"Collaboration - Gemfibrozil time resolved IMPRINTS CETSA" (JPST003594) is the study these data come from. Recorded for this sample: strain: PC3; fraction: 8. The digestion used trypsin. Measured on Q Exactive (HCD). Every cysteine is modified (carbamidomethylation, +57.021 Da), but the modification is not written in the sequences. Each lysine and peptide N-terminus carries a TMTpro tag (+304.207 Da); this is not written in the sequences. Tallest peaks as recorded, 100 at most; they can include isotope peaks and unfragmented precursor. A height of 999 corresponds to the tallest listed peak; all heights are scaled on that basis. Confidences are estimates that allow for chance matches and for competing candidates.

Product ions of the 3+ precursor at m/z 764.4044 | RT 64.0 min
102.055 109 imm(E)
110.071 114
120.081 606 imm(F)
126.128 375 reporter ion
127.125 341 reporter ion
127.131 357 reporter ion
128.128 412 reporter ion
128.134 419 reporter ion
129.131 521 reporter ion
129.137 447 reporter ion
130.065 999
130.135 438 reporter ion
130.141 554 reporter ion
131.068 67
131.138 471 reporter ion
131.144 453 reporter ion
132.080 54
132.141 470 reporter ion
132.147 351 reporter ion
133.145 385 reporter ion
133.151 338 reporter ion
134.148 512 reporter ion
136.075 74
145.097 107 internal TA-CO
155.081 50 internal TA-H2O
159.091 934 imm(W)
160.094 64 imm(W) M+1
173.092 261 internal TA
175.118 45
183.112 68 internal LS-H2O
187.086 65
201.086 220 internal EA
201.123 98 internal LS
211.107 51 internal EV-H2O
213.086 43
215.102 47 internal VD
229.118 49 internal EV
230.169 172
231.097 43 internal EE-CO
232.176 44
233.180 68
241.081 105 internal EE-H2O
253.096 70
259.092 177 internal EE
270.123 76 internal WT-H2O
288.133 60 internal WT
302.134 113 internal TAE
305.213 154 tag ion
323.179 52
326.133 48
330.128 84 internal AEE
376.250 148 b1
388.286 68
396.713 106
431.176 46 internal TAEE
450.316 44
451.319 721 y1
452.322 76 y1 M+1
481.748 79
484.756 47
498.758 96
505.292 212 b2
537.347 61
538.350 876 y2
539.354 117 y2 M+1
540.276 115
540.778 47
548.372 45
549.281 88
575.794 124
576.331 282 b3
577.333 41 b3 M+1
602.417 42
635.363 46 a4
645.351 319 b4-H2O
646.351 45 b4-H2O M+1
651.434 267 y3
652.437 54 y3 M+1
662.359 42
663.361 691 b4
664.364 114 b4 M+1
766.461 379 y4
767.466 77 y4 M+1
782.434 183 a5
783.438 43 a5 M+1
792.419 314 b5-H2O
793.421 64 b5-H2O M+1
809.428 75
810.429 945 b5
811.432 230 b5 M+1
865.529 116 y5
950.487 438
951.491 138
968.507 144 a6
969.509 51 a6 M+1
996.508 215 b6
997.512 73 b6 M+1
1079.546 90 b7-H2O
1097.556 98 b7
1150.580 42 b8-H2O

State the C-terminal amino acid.
Residue: lysine (K).

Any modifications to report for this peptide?
No, none to report.

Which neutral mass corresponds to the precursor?
2290.191 Da, i.e. (m/z − 1.00728) × 3.

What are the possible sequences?
AEASFWTAEEVDLSK
Reliability: 99%
Not ruled out: none close

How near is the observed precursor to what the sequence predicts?
Using the theoretical m/z of 764.4066, one obtains an error of -2.8 ppm.

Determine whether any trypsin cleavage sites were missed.
It has none.

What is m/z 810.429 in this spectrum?
The signal at m/z 810.429 corresponds to b5, namely the first 5 residues (AEASF), charge 1+.

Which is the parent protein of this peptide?
Ribonucleoside-diphosphate reductase subunit M2 (RRM2, P31350), residues 97 to 111.